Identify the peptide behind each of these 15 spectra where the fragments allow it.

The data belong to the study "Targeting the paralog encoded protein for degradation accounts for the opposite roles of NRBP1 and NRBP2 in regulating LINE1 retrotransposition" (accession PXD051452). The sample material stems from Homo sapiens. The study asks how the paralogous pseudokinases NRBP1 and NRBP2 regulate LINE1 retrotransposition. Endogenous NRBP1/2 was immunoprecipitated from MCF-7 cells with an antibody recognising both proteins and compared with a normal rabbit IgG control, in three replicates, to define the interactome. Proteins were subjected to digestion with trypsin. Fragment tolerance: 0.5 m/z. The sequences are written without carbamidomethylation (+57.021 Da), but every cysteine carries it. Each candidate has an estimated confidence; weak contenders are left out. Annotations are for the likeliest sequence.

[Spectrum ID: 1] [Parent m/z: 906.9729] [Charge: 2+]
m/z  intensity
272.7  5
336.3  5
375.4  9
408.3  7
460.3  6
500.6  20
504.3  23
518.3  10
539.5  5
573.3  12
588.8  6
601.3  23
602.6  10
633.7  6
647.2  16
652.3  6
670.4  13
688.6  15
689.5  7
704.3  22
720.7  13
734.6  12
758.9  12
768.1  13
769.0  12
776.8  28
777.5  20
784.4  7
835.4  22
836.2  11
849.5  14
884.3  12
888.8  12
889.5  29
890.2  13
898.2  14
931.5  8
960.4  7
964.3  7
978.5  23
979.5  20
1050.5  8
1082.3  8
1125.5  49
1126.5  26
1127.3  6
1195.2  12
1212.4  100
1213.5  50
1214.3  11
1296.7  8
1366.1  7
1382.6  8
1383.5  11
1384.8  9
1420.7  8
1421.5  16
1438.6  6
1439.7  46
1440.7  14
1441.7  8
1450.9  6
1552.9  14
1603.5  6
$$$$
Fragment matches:
375.4: y3
460.3: a5
518.3: y4
573.3: a6
601.3: b6
647.2: y5
670.4: b7-H2O
688.6: b7
689.5: b7 iso1
720.7: y13²⁺
768.1: y14-H2O²⁺
776.8: y14²⁺
835.4: b8
836.2: b8 iso1
849.5: y7
898.2: prec-H2O²⁺
960.4: y8-H2O
964.3: b9
978.5: y8
1125.5: y9
1126.5: y9 iso1
1212.4: y10
1213.5: y10 iso1
1382.6: y12
1420.7: b13-H2O
1438.6: b13
1439.7: y13
1440.7: y13 iso1
1552.9: y14
ID: LFIGGLSFETTD(+14.02)E(+14.02)SLR, possible, 45%; alternatively LFIGGLSFE(+14.02)TTDE(+14.02)SLR, unlikely, 20%
The fragments leave the site open.
Neutral mass: 1811.931 Da

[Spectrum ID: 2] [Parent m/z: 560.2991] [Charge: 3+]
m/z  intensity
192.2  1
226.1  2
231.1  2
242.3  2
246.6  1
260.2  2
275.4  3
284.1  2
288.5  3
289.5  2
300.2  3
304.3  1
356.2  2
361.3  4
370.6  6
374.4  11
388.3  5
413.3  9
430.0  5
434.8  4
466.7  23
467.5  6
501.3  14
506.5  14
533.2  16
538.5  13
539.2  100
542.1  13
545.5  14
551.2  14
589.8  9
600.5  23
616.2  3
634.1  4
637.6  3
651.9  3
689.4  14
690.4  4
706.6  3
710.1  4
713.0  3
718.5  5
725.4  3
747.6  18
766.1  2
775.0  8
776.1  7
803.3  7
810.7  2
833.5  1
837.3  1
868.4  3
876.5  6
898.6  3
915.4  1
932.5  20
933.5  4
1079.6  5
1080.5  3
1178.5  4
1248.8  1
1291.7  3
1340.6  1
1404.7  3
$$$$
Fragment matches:
275.4: y2
374.4: y6²⁺
388.3: y3
413.3: b3
430.0: y7-H2O²⁺
466.7: b7²⁺
501.3: y4
589.8: b9²⁺
600.5: y5
634.1: y10²⁺
689.4: b5
690.4: b5 iso1
747.6: y6
803.3: b6
876.5: y7
932.5: b7
933.5: b7 iso1
1079.6: b8
1080.5: b8 iso1
1178.5: b9
1291.7: b10
1404.7: b11
ID: (+26.02)-RTEM(+15.99)ENEFVLIKK, probable, 85%
Protein match: Keratin, type II cytoskeletal 8 (KRT8, P05787)
Protein's organism: Homo sapiens
Neutral mass: 1677.875 Da

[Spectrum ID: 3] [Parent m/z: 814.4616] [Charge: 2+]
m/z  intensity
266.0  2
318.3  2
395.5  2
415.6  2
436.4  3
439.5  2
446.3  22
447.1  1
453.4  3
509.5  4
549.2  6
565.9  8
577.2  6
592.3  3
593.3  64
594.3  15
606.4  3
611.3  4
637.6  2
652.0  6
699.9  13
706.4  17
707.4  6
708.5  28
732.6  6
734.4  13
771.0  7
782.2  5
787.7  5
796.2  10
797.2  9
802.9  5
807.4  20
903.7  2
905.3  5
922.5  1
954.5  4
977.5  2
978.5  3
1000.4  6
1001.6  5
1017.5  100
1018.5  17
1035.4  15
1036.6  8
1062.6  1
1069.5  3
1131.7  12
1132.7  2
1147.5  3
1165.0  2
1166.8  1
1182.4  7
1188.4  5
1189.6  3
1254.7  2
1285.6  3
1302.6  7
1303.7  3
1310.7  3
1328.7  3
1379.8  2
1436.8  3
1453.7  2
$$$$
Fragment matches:
318.3: y2
446.3: y3
509.5: y8²⁺
593.3: y4
611.3: b6
652.0: y11²⁺
699.9: y12-H2O²⁺ or y12-NH3²⁺
706.4: y5
707.4: y5 iso1
708.5: b7
807.4: y6
922.5: b9
1000.4: y8-NH3
1001.6: y8-NH3 iso1
1017.5: y8
1018.5: y8 iso1
1035.4: b10
1036.6: b10 iso1
1131.7: y9
1132.7: y9 iso1
1285.6: y11-NH3
1302.6: y11
1303.7: y11 iso1
1310.7: b12
1436.8: b13-NH3
ID: LVINGNPITIFQE(+14.02)R, probable, 90%
Protein match: Glyceraldehyde-3-phosphate dehydrogenase (GAPDH, P04406)
Protein's organism: Homo sapiens
Neutral mass: 1626.909 Da

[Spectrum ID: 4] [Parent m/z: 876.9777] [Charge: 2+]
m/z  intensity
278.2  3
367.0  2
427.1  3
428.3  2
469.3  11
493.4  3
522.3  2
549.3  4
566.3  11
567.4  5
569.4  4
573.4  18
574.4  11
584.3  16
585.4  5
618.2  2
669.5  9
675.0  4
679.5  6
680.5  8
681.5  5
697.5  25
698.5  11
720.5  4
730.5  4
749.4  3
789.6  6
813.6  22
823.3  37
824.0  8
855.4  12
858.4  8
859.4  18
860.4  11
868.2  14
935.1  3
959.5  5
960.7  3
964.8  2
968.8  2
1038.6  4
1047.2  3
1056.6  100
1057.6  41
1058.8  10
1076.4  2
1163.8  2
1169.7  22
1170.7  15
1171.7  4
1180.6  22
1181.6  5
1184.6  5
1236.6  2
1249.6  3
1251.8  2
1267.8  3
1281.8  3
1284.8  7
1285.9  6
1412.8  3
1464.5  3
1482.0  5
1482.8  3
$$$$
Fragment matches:
469.3: b4
566.3: b5-H2O
573.4: y5
584.3: b5
669.5: a6
679.5: b6-H2O
680.5: b6-NH3
697.5: b6
698.5: b6 iso1
789.6: y7
868.2: prec-H2O²⁺
959.5: y9
1038.6: y10-H2O
1056.6: y10
1057.6: y10 iso1
1163.8: b11-NH3
1169.7: y11
1170.7: y11 iso1
1180.6: b11
1181.6: b11 iso1
1281.8: b12
1284.8: y12
1285.9: y12 iso1
1412.8: y13
1482.0: b14
1482.8: b14 iso1
ID: (+26.02)-KGEKDIPGLTDTTVPR, likely, 65%
Neutral mass: 1751.941 Da

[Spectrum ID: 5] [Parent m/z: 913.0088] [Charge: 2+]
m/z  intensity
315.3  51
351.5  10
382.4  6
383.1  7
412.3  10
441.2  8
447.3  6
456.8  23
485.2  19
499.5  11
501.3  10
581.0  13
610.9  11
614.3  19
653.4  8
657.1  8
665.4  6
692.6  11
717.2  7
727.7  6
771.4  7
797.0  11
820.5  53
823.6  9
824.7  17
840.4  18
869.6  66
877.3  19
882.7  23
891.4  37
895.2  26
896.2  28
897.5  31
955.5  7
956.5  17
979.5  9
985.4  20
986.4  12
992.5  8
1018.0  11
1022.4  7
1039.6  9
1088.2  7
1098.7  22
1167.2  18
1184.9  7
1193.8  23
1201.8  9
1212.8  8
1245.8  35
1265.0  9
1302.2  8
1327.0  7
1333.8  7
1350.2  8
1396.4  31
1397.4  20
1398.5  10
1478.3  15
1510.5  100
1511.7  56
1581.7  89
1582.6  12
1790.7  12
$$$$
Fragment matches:
315.3: y3
499.5: y5
614.3: y6
820.5: y15²⁺
840.4: b8
955.5: b9
985.4: y9
986.4: y9 iso1
1098.7: y10 or b10
1245.8: y11
1510.5: b14
1511.7: b14 iso1
1581.7: b15
1582.6: b15 iso1
ID: NAPAIIFIDE(+14.02)LDAIAPK, probable, 85%
Protein match: Transitional endoplasmic reticulum ATPase (VCP, P55072)
Protein's organism: Homo sapiens
Neutral mass: 1824.003 Da

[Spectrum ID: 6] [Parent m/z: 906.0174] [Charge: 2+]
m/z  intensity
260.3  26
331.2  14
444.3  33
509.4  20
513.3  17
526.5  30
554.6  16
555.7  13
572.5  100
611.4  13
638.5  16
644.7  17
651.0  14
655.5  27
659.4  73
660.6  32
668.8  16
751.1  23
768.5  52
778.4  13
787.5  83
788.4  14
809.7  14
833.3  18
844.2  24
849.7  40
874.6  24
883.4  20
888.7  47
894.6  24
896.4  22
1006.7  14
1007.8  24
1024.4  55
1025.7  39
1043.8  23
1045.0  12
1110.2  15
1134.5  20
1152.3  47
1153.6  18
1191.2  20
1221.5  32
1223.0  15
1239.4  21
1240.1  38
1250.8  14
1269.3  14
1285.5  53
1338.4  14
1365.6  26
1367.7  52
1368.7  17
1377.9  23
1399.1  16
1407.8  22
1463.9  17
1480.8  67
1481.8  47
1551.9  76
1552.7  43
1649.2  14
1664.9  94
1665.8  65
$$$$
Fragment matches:
260.3: y2
331.2: y3
444.3: y4
509.4: b5-NH3
526.5: b5
572.5: y5
638.5: b6-NH3
655.5: b6
659.4: y6
660.6: y6 iso1
768.5: b7
787.5: y7
788.4: y7 iso1
883.4: a8 or y8-NH3
1006.7: b9-H2O
1024.4: b9
1043.8: y9
1134.5: b10-H2O
1285.5: y11
1367.7: b12
1368.7: b12 iso1
1399.1: y12
1463.9: b13-NH3
1480.8: b13
1481.8: b13 iso1
1551.9: b14
1552.7: b14 iso1
1664.9: b15
1665.8: b15 iso1
ID: NVQALEIE(+14.02)LQSQLALK, probable, 90%
Protein match: Keratin, type I cytoskeletal 10 (KRT10, P13645)
Protein's organism: Homo sapiens
Neutral mass: 1810.020 Da

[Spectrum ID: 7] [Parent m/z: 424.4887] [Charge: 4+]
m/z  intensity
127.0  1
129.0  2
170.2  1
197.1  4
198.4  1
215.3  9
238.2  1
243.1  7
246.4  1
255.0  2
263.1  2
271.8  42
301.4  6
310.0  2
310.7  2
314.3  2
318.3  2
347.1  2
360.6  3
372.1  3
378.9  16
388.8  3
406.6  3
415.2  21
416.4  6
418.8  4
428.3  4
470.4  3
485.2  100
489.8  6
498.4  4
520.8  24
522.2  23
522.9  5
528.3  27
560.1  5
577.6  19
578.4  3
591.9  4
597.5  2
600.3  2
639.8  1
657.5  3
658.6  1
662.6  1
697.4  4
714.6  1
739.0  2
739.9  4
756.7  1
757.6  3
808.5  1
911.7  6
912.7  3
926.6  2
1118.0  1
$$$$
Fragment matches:
215.3: a2 or y4²⁺
243.1: b2
271.8: y5²⁺
378.9: y7²⁺
415.2: b4
416.4: b4 iso1
470.4: b9²⁺
485.2: y14³⁺
522.2: y15-H2O³⁺
528.3: b5
577.6: b11²⁺
657.5: y6
658.6: y6 iso1
ID: LEGDLKGPEVDIKGPK, possible, 60%
Neutral mass: 1693.926 Da

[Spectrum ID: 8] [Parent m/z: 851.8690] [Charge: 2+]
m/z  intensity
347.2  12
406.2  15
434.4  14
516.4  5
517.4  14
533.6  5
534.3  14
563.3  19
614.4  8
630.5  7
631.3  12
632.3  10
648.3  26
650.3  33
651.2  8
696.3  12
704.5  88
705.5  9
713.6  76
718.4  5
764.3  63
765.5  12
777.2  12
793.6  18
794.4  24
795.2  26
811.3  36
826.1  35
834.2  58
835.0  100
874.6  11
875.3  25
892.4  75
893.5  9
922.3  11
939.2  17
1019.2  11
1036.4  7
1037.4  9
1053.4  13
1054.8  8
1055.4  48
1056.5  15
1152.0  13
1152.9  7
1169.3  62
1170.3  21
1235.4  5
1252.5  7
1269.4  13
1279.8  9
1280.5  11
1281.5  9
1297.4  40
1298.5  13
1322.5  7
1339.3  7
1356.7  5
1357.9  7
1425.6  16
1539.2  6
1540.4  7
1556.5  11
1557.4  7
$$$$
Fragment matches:
347.2: y3
406.2: b3
434.4: y4
516.4: b4-H2O
534.3: b4
563.3: y5
631.3: b5-NH3
648.3: b5
650.3: y6
651.2: y6 iso1
713.6: y12²⁺
764.3: y7
794.4: b6-NH3
811.3: b6
875.3: y8-NH3
892.4: y8
893.5: y8 iso1
922.3: b7-NH3
939.2: b7
1036.4: b8-NH3
1037.4: y9-H2O
1053.4: b8
1055.4: y9
1056.5: y9 iso1
1169.3: y10
1170.3: y10 iso1
1252.5: b10-NH3
1269.4: b10
1280.5: y11-NH3
1281.5: y11-NH3 iso1
1297.4: y11
1298.5: y11 iso1
1356.7: b11
1425.6: y12
1556.5: b13
1557.4: b13 iso1
ID: NYQQNYQNSESGE(+14.02)K, probable, 90%
Protein match: Y-box-binding protein 1 (YBX1, P67809)
Protein's organism: Homo sapiens
Neutral mass: 1701.723 Da

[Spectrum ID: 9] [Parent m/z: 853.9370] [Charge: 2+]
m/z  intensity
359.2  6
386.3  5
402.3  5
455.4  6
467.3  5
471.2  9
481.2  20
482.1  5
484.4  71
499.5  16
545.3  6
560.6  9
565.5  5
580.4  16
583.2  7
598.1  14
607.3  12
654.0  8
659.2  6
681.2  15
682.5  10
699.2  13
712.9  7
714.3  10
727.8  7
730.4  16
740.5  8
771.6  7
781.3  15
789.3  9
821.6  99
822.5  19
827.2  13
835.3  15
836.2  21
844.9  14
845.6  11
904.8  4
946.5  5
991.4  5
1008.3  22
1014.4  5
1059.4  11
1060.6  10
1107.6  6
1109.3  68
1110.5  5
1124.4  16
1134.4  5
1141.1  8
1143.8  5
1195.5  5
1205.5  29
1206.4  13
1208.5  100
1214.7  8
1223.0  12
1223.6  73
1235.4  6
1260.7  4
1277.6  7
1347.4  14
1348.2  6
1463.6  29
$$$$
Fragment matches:
386.3: b4
467.3: y4-NH3
471.2: a5
481.2: b5-H2O
484.4: y4
580.4: b6-H2O
583.2: y5
598.1: b6
681.2: b7-H2O
699.2: b7
730.4: y6
827.2: y7-H2O
844.9: prec-H2O²⁺
991.4: y8-NH3
1008.3: y8
1109.3: y9
1124.4: b10
1195.5: a11
1205.5: b11-H2O
1208.5: y10
1223.6: b11
1463.6: b13
ID: GINTLVTYDM(+15.99)VPE(+14.02)PK, probable, 90%
Protein match: Cytochrome c oxidase subunit 5A, mitochondrial (COX5A, P20674)
Protein's organism: Homo sapiens
Neutral mass: 1705.859 Da

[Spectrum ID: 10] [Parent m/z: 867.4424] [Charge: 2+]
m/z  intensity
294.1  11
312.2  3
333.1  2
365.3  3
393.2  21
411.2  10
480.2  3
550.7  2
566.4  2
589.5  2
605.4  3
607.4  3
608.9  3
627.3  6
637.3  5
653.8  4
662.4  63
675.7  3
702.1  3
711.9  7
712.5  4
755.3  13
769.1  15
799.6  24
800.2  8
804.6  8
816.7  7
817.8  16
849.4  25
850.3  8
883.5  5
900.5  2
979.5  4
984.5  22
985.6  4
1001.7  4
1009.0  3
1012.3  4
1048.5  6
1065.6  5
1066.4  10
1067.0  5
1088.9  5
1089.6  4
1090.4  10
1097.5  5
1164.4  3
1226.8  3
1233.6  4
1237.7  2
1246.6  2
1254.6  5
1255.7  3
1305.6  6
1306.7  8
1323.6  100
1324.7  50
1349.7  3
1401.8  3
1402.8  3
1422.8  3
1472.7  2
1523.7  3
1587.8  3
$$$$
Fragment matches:
294.1: b3-H2O
312.2: b3
333.1: y3
393.2: b4-H2O
411.2: b4
480.2: y4
627.3: y5
637.3: b6
662.4: y11²⁺
711.9: y12²⁺
755.3: y6
979.5: b9
984.5: y8
985.6: y8 iso1
1089.6: b10-H2O
1097.5: y9
1237.7: b11-NH3
1254.6: b11
1255.7: b11 iso1
1305.6: y11-H2O
1306.7: y11-NH3
1323.6: y11
1324.7: y11 iso1
1401.8: b12
1422.8: y12
1523.7: y13
1587.8: b14
ID: (+26.02)-ALTVPELTQQM(+15.99)FDAK, probable, 85%
Neutral mass: 1732.870 Da

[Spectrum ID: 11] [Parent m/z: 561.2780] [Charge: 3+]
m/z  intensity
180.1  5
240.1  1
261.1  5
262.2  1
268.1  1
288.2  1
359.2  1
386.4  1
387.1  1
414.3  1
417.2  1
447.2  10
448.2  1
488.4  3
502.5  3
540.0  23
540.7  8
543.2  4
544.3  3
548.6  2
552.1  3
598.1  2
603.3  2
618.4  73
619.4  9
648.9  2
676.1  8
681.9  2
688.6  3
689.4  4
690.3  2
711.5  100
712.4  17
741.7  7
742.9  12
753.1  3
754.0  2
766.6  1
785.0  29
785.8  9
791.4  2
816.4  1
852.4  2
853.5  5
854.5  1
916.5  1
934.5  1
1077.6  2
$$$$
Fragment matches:
180.1: y3²⁺
261.1: b2
447.2: b4
448.2: b4 iso1
488.4: y4
540.0: b9²⁺
598.1: b10²⁺
618.4: y10²⁺
676.1: y11²⁺
711.5: y12²⁺
785.0: y13²⁺
ID: IM(+15.99)ADIRAQ(+0.98)YDELAR, probable, 95%
Protein match: Keratin, type I cytoskeletal 18 (KRT18, P05783)
Protein's organism: Homo sapiens
Neutral mass: 1680.812 Da

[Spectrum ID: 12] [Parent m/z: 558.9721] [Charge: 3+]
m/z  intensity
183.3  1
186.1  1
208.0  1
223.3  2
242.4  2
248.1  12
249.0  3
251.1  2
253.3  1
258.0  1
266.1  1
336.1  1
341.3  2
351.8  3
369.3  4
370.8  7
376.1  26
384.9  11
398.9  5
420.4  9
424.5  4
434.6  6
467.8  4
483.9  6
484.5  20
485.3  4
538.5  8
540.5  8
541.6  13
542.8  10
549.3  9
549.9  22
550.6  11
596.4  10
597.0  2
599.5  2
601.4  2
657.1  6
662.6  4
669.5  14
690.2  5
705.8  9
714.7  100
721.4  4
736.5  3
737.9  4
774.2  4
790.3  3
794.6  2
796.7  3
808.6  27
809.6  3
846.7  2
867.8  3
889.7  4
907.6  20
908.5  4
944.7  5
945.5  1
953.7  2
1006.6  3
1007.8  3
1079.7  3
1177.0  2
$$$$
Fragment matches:
248.1: y2
369.3: b3
376.1: b7-H2O²⁺
384.9: b7²⁺
434.6: b8²⁺
484.5: b4
485.3: b4 iso1
541.6: b5
549.3: b10²⁺
596.4: y11²⁺
657.1: b12²⁺
669.5: b6
705.8: b13-H2O²⁺
714.7: b13²⁺
721.4: y6
808.6: y7
809.6: y7 iso1
867.8: b8
907.6: y8
908.5: y8 iso1
1006.6: y9
ID: RIVDGKVVSE(+14.02)TNDTK, probable, 90%
Protein match: Keratin, type I cytoskeletal 18 (KRT18, P05783)
Protein's organism: Homo sapiens
Neutral mass: 1673.894 Da

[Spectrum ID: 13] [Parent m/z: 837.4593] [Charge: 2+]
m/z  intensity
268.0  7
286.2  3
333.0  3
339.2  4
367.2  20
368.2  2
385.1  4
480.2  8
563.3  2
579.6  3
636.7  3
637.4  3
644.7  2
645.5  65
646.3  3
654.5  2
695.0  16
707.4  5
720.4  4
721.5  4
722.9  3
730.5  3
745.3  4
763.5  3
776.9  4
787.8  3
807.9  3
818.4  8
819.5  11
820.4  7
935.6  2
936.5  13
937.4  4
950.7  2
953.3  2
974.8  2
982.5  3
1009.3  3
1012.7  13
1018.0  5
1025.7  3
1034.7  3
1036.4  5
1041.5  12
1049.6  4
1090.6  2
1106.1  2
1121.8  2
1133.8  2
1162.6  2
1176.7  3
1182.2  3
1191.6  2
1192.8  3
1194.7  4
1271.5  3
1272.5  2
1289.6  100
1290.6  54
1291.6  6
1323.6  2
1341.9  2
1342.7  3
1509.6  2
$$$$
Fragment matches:
268.0: b3-H2O
286.2: b3
333.0: y3
367.2: b4-H2O
368.2: b4-H2O iso1
385.1: b4
480.2: y4
645.5: y11²⁺
695.0: y12²⁺
707.4: y6
720.4: b7-H2O
818.4: y7-NH3
936.5: y8
937.4: y8 iso1
1049.6: y9
1176.7: b11-H2O
1192.8: y10
1194.7: b11
1271.5: y11-H2O
1272.5: y11-H2O iso1
1289.6: y11
1290.6: y11 iso1
1323.6: b12-H2O
1341.9: b12
1509.6: b14-H2O
ID: ALTVPE(+14.02)LTQQVFDAK, probable, 90%
Protein match: Tubulin beta chain (TUBB, P07437)
Protein's organism: Homo sapiens
Neutral mass: 1672.904 Da

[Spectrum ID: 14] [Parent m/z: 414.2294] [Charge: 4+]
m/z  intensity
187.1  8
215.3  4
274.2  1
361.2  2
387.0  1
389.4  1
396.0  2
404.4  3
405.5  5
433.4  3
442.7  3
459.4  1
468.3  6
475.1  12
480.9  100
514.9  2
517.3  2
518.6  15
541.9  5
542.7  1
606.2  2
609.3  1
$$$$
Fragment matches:
187.1: a2
215.3: b2
396.0: b7²⁺
404.4: y10³⁺
468.3: y8²⁺
475.1: y12-NH3³⁺ or y12-H2O³⁺
480.9: y12³⁺
518.6: y13³⁺
541.9: y9²⁺
ID: TLNN(+0.98)KFASFIDKVR, possible, 45%; alternatively TLN(+0.98)NKFASFIDKVR, possible, 45%
The fragments leave the site open.
Neutral mass: 1652.888 Da

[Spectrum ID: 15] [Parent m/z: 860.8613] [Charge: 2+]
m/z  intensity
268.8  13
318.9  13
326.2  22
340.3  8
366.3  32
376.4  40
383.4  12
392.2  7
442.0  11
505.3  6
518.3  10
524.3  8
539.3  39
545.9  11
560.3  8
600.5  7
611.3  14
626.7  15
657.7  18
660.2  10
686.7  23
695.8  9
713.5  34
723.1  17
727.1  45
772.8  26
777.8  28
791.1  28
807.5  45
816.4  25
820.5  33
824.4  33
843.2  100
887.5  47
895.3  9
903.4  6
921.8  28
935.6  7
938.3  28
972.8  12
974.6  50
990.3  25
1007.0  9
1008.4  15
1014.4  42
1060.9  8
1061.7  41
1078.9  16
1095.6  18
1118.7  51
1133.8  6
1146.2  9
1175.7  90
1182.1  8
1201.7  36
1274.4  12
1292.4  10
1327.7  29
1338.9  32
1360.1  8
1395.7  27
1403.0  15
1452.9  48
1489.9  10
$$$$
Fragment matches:
326.2: b3
366.3: b4-NH3
376.4: y4
383.4: b4
539.3: y5
626.7: y6
713.5: y7
727.1: y16²⁺
791.1: y17²⁺
816.4: b9-H2O
887.5: y9
974.6: y10
1061.7: y11
1095.6: b12
1118.7: y12
1175.7: y13
1327.7: b14-H2O
1338.9: y14
1395.7: y15
1452.9: y16
1489.9: b16
ID: (+26.02)-NQGGYGGSSSSSSYGSGR, probable, 85%
Neutral mass: 1719.708 Da